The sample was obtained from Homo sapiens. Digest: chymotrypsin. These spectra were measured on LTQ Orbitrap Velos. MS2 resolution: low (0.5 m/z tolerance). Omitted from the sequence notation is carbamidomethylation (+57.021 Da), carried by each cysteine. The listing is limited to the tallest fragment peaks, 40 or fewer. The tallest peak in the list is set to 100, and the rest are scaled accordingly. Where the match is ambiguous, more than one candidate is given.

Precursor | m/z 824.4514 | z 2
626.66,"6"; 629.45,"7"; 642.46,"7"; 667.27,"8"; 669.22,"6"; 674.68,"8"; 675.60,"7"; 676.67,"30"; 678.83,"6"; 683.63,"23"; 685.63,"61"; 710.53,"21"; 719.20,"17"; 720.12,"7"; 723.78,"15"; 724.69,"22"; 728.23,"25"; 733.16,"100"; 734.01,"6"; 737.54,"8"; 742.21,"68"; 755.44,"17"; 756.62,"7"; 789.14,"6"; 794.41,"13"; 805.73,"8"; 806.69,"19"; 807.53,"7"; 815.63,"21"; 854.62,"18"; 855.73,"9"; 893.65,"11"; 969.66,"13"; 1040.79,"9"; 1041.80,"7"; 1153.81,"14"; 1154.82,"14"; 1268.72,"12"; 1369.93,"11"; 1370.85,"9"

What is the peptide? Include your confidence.
GNIKGATIVDALDTLF
Estimated confidence: 99%

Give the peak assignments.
[(642.46, "b7"), (676.67, "b14-H2O++"), (685.63, "b14++"), (733.16, "b15-H2O++"), (737.54, "b8-H2O"), (742.21, "b15++"), (755.44, "b8"), (756.62, "b8 iso1"), (794.41, "y7"), (815.63, "parent-H2O++"), (854.62, "b9"), (855.73, "b9 iso1"), (893.65, "y8"), (969.66, "b10"), (1040.79, "b11"), (1041.80, "b11 iso1"), (1153.81, "b12"), (1268.72, "b13"), (1369.93, "b14"), (1370.85, "b14 iso1")]

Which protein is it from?
Mannosyl-oligosaccharide 1,2-alpha-mannosidase IA (MAN1A1, P33908), residues 234 to 249.

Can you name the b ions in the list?
b7, b8, b9, b10, b11, b12, b13, b14 and b15.